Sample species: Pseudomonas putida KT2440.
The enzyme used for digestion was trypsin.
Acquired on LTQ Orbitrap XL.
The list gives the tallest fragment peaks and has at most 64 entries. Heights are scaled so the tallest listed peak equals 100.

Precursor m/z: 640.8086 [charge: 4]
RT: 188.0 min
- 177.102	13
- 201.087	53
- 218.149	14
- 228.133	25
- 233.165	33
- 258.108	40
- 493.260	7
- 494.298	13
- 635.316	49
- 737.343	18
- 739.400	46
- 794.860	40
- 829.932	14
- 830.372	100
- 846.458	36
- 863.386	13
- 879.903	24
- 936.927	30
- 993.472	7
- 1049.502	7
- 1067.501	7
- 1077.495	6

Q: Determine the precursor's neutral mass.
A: 2559.205 Da; that is (m/z − 1.00728) times 4.

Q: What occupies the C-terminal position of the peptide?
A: K, lysine.

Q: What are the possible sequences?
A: AEGLGFLNVADSATHHEMADLYAK [0.90]

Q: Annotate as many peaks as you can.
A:
201.09	b_2
218.15	y_2
228.13	internal-LN
258.11	b_3
494.30	y_4
737.34	y_13^2
794.86	y_14^2
830.37	y_15^2
879.90	y_16^2
936.93	y_17^2
993.47	y_18^2
1077.50	y_9

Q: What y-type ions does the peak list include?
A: y2, y4, y9, y13, y14, y15, y16, y17 and y18.

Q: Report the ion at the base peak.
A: The ion at m/z 830.372 is y_15^2, corresponding to the last 15 residues (ADSATHHEMADLYAK), charge 2+.

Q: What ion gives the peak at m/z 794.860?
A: The peak at m/z 794.860 is assigned to y_14^2, which represents the last 14 residues (DSATHHEMADLYAK), charge 2+.